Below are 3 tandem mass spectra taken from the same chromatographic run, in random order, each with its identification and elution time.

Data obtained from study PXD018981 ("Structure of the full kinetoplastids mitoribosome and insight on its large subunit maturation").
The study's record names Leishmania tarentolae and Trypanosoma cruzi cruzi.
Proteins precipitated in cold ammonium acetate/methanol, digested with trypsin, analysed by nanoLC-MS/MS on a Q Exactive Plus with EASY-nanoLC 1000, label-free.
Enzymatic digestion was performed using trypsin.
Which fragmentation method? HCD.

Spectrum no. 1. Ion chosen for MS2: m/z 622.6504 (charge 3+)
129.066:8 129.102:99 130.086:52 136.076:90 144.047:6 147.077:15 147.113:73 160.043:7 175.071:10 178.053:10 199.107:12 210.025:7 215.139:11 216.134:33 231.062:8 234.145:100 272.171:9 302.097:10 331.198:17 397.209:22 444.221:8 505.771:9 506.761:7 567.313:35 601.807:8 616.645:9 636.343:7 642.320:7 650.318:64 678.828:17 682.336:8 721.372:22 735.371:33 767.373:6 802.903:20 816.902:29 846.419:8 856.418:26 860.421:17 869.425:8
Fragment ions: 147.113: y1 +K | 234.145: y2 +S | 397.209: y3 +Y | 199.107: y3++ | 567.313: y5 +GL | 682.336: y6 +N(+0.98) | 505.771: y9++ +RAT | 642.320: b5 | 856.418: b7 +VD | 506.761: b8++ +R | 650.318: b11++ +ATN(+0.98) | 678.828: b12++ +G | 735.371: b13++ +L | 816.902: b14++ +Y | 860.421: b15++ +S | 129.102: y1-H2O | 130.086: y1-NH3 | 216.134: y2-H2O | 215.139: a2 | 616.645: p-H2O+++ | 444.221: int. DRAT | 136.076: immonium Y
Candidate peptides:
1. ELNREVDRATN(+0.98)GLYSK | 0.99
Elution time: 59.2 minutes

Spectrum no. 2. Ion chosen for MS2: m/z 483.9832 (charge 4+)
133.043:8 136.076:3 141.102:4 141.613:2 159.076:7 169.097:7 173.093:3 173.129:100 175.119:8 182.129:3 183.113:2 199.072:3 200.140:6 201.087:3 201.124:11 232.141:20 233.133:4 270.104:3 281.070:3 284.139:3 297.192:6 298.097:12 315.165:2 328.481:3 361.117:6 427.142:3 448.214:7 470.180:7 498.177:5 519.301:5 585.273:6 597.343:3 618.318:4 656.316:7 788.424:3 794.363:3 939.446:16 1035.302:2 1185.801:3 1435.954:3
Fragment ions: 175.119: y1 +R | 232.141: y2 +G | 448.214: y4 +TN(+0.98) | 585.273: y5 +H | 656.316: y6 +A | 939.446: y8 +PW | 618.318: y11++ +PAK | 201.124: b2 +TV | 284.139: y5-H2O++ | 183.113: b2-H2O | 173.129: a2 | 141.102: int. PA-CO | 169.097: int. PA | 173.093: int. AE-CO | 200.140: int. AK | 201.087: int. AE | 270.104: int. C(+57.02)H-CO | 297.192: int. PAK | 298.097: int. C(+57.02)H | 361.117: int. AEC(+57.02) | 427.142: int. EC(+57.02)H | 498.177: int. AEC(+57.02)H | 133.043: immonium C(cam)
Candidate peptides:
1. TVAEC(+57.02)HPAKPWAHTN(+0.98)GR | 0.98
Elution time: 43.0 minutes

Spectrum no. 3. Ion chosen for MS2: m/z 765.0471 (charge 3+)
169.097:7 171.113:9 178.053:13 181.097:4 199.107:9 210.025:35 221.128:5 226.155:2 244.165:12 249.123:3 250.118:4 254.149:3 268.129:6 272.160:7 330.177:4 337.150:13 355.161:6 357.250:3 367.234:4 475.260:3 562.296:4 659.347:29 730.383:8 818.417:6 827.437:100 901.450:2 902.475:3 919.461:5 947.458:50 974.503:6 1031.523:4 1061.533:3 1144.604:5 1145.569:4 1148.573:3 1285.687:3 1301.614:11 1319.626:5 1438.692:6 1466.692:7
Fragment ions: 475.260: y5 | 562.296: y6 +S | 659.347: y7 +P | 330.177: y7++ | 730.383: y8 +A | 827.437: y9 +P | 974.503: y10 +F | 1061.533: y11 +S | 1148.573: y12 +S | 249.123: b2 +TF | 818.417: b7 | 947.458: b8 +E | 1145.569: b10 +PT | 1319.626: b12 +SS | 1466.692: b13 +F | 1301.614: b12-H2O | 221.128: a2 | 919.461: a8 | 1438.692: a13 | 169.097: int. PA | 171.113: int. PT-CO | 181.097: int. PT-H2O | 199.107: int. PT
Candidate peptides:
1. TFIRDNAEPTSSFPAPSAATGR | 0.99
Elution time: 89.6 minutes